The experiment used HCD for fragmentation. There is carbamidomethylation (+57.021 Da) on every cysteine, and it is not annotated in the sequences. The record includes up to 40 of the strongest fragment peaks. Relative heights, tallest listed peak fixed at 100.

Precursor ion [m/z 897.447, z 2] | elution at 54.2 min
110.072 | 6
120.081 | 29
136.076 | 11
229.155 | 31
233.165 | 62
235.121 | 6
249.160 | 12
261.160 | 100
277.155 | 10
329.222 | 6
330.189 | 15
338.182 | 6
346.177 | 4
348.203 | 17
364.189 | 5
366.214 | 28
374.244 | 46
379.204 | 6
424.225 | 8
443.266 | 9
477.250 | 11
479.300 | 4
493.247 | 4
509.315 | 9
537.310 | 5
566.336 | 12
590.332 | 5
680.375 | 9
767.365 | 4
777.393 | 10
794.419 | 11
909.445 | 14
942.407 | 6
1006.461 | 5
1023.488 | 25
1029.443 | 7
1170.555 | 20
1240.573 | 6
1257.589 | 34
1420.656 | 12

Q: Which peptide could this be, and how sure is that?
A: LFLYSFNDNNSIHPL (confidence 99%)

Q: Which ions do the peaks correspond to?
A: 110.072 = Imm-H; 120.081 = Imm-F; 136.076 = Imm-Y; 229.155 = y2; 233.165 = a2; 235.121 = int(HP); 249.160 = int(LY-CO); 261.160 = b2; 277.155 = int(LY); 338.182 = int(SIH); 346.177 = int(LYS-H2O); 348.203 = y3-H2O; 364.189 = int(LYS); 366.214 = y3; 374.244 = b3; 424.225 = int(FLY); 479.300 = y4; 509.315 = a4; 537.310 = b4; 566.336 = y5; 680.375 = y6; 767.365 = y13^2+; 777.393 = y7-NH3; 794.419 = y7; 909.445 = y8; 1006.461 = y9-NH3; 1023.488 = y9; 1170.555 = y10; 1240.573 = y11-NH3; 1257.589 = y11; 1420.656 = y12